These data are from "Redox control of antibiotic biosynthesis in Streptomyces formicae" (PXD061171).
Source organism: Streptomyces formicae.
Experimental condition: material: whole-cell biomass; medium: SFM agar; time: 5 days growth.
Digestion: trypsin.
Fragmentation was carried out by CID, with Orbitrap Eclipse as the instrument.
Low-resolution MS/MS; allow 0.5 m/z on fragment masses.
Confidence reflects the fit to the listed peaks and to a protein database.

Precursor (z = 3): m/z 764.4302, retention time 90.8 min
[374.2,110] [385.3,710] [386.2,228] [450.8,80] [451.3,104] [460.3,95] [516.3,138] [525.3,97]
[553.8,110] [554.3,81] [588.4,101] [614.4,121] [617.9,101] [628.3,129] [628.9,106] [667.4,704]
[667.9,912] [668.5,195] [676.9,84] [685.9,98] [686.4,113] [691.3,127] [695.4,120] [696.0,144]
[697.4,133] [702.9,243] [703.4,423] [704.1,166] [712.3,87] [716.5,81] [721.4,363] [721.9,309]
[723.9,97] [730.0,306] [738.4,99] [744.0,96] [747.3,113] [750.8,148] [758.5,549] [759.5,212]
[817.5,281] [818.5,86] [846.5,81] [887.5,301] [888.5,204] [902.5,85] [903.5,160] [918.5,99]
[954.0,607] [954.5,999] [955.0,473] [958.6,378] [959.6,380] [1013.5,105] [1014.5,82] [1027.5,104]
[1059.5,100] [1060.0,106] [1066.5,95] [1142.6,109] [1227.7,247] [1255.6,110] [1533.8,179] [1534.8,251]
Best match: (+304.21)-VQTAITMGQVAEPYIPLR
Match confidence: 90%
Next best: none found
Theoretical neutral mass: 2290.2680 Da | Precursor mass error: +0.3 ppm | Share of listed intensity explained: 32% | Bond coverage: 7 of 17 | Source protein: Uridylate kinase (pyrH, A0ABY3WJN3) | Organism: Streptomyces formicae | Residues the ladder does not order: V1-I5, M7-Q9, P13-I15, P16-R18
Interpreted peaks:
y3 385.3
y7 887.5
y8 958.6
b5 817.5
b6 918.5
b9^2+ 617.9
b10^2+ 667.4
b11^2+ 703.4
b12 1533.8
b15^2+ 954.0
b4-H2O 686.4
y3 isotope 386.2
b5 isotope 818.5
y7 isotope 888.5